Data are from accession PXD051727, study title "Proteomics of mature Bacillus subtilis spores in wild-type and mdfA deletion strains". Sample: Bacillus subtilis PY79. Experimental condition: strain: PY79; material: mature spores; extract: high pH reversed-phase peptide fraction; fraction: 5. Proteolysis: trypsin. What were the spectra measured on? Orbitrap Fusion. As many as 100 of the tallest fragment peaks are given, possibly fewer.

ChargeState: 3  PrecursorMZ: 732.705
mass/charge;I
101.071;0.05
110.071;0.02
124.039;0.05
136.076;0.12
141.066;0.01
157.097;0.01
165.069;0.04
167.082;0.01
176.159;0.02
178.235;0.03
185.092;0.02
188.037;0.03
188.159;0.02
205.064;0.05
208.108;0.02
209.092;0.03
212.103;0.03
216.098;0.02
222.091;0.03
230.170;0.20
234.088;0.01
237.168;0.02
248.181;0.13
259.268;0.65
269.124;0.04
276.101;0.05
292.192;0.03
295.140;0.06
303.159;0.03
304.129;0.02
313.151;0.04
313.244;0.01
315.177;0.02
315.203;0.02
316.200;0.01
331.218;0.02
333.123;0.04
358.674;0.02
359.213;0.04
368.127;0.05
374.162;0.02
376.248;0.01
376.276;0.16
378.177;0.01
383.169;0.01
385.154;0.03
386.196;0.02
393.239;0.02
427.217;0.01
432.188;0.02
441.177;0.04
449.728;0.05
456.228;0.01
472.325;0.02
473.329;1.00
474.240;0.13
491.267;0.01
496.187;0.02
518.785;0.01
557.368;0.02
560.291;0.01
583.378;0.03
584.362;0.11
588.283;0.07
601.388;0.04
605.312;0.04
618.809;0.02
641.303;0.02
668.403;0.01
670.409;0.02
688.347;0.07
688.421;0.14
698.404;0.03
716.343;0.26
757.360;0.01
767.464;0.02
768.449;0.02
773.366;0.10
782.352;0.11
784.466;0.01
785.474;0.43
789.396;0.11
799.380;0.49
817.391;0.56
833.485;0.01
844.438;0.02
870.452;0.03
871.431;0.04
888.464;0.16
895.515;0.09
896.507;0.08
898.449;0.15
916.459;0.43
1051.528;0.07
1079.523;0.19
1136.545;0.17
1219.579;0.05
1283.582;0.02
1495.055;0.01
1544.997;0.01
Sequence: (tmt)-EDNQTVYGM(ox)QPSQPK(tmt), probability 0.99
Molecular formula: C88[13C]8H152N22[15N]2O32S
Explained intensity: 74%
Cleavages seen: 14 of 14
Species: Bacillus subtilis
Measured neutral mass: 2195.093 Da
Fragment annotation: y2 at 473.329, b5 at 817.391, b5-H2O at 799.380, y5 at 785.474, b6 at 916.459, b4 at 716.343, whole tag at 230.170, b7 at 1079.523, b8 at 1136.545, y1 at 376.276, a6 at 888.464, b6-H2O at 898.449, y4 at 688.421, b2 at 474.240, imm Y at 136.076, y3-NH3 at 584.362, a5 at 789.396, y6-H2O at 895.515, y6-NH3 at 896.507, a4 at 688.347, b3 at 588.283, a7 at 1051.528, QPS-H2O internal at 295.140, b9-CH4SO at 1219.579, imm Q at 101.071, M(ox)Q internal at 276.101, YGM(ox) internal at 368.127, GM(ox) internal at 205.064, QPS internal at 313.151, b1 at 359.213, y3 at 601.388, GM(ox)Q internal at 333.123, y3-H2O at 583.378, SQ internal at 216.098, YGM(ox)Q internal at 496.187, y5-H2O at 767.464, b9 at 1283.582, y5^2 at 393.239, PS internal at 185.092, y2^2 at 237.168, y4-H2O at 670.409, a1 at 331.218, y5-NH3 at 768.449, PS-H2O internal at 167.082, PS-CO internal at 157.097, b2-H2O at 456.228, a3 at 560.291